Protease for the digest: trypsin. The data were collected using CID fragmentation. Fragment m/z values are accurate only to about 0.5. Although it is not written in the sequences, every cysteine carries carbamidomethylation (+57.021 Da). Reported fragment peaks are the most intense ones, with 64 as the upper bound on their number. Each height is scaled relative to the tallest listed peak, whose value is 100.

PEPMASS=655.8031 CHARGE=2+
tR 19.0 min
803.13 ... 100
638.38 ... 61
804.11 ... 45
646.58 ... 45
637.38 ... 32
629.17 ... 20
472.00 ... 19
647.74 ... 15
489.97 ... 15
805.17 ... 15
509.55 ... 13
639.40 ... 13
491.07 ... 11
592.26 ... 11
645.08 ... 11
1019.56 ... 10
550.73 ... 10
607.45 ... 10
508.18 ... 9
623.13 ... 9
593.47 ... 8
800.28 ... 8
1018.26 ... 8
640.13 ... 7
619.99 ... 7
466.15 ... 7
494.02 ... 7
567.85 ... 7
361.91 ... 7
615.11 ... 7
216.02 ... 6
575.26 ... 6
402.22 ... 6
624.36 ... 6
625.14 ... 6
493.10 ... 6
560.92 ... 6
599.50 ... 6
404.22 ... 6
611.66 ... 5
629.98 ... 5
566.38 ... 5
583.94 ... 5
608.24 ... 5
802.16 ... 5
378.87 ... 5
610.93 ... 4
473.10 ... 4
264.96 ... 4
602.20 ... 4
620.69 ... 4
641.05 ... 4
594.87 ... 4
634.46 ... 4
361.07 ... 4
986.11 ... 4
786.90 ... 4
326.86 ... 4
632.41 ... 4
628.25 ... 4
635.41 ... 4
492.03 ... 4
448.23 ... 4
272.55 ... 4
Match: EYSQPNTSTQR (confident)
Mods: none | Molecular formula: C53H83N17O22 | Theoretical neutral mass: 1309.5899 Da | Error: +1.4 ppm | Matched intensity: 38% | Bond coverage: 4 of 10 | Observed mass: 1309.592 Da | Order not fixed by the main ion series: E1-Y2, S3-Q4, P5-N6, T7-S8, T9-R11
Annotated peaks: a2 at 264.96, b3-H2O at 361.91, y3 at 404.22, b4-H2O at 489.97, b4 at 508.18, y9²⁺ at 509.55, y5 at 592.26, precursor-H2O²⁺ at 646.58, b7-H2O at 802.16, y7 at 803.13, y7 13C at 804.11, y9 at 1018.26